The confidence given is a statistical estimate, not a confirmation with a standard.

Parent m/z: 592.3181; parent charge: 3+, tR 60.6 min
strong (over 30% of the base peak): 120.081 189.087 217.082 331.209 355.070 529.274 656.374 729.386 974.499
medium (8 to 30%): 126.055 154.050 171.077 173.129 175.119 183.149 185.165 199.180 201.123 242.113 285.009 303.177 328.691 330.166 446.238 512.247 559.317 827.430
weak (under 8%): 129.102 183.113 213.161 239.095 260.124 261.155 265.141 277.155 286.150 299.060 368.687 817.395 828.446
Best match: SEILSATVFGNPIDGVR
Estimated probability: 99%
Mods: none | Elemental formula: C78H127N21O26 | Calculated monoisotopic mass: 1773.9261 Da | Share of listed intensity explained: 64% | Backbone bonds with an ion: 9 of 16 | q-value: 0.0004 | Precursor neutral mass: 1773.932 Da
Explained peaks: immonium F = 120.08, internal LS-CO = 173.13, y1 = 175.12, internal LS-H2O = 183.11, a2 = 189.09, internal LS = 201.12, b2 = 217.08, internal SAT-H2O = 242.11, internal SAT = 260.12, y6^2 = 328.69, b3 = 330.17, y3 = 331.21, y4 = 446.24, y5 = 559.32, y6 = 656.37, y8 = 827.43, y9 = 974.50

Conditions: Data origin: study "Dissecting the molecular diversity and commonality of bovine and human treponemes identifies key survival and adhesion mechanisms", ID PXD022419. Sample conditions: organism: Treponema pedis; material: cell pellet. The proteins were cleaved with trypsin. MS used: Q Exactive.